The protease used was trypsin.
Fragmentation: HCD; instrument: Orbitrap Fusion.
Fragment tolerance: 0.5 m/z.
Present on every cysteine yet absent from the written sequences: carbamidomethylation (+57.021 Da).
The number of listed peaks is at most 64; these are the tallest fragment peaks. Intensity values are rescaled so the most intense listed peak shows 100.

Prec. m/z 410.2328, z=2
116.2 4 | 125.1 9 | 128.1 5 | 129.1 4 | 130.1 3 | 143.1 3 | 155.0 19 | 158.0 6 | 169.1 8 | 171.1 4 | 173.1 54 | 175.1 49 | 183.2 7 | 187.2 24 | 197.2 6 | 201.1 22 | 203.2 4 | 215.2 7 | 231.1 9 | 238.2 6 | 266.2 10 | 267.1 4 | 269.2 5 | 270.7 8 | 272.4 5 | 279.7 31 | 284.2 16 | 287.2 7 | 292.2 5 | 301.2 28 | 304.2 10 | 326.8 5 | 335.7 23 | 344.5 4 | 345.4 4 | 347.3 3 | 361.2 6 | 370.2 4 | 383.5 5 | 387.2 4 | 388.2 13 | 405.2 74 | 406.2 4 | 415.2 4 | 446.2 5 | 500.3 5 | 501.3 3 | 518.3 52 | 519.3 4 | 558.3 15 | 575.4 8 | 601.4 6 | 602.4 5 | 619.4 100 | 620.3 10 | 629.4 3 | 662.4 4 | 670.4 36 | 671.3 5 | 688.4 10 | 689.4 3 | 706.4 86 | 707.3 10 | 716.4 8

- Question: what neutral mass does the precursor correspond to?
  818.451 Da, from (m/z − 1.00728) × 2.

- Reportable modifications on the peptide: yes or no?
  No reportable modification.

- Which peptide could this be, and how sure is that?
  LSTLTER
Confidence in the match: 99%

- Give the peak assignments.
  y1 at 175.1 | y2 at 304.2 | y3 at 405.2 | y4 at 518.3 | y5 at 619.4 | y6 at 706.4 | b2 at 201.1 | b4 at 415.2 | y2-NH3 at 287.2 | y3-NH3 at 388.2 | y4-H2O at 500.3 | y5-H2O at 601.4 | y5-H2O 2+ at 301.2 | y6-H2O at 688.4 | b2-H2O at 183.2 | b3-H2O at 284.2 | a2 at 173.1 | y3 iso1 at 406.2 | y4 iso1 at 519.3 | y5 iso1 at 620.3 | y6 iso1 at 707.3